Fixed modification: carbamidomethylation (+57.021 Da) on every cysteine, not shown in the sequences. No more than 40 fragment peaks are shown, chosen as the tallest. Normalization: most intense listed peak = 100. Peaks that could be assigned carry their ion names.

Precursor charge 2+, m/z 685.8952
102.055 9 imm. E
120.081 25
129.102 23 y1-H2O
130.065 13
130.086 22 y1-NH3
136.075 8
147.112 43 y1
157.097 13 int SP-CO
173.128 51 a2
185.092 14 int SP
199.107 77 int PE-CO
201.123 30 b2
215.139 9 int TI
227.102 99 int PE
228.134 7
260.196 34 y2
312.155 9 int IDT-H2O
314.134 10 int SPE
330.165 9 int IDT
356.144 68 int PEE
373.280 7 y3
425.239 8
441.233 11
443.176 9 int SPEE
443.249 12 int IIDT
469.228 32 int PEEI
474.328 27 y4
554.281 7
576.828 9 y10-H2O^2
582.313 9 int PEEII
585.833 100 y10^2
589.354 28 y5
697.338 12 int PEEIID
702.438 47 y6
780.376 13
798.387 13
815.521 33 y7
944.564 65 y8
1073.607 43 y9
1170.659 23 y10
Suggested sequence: ISPEEIIDTIIK
Conf.: confident, 99%
PTMs: none | Molecular formula: C62H107N13O21 | Explained intensity: 90% | Backbone bonds with an ion: 10 of 11 | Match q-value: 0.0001 | Precursor neutral mass: 1369.776 Da | Residues the ladder does not order: I1-S2

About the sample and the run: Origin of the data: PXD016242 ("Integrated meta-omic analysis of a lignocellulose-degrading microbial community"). Recorded for this sample: organism: SEM1b microbial consortium (Ruminiclostridium thermocellum, Coprothermobacter proteolyticus, Methanothermobacter thermautotrophicus and others); material: cells from culture; medium: spruce cellulose medium; time: 13 h. Digestion: trypsin. Precursors were fragmented using HCD; instrument: Q Exactive.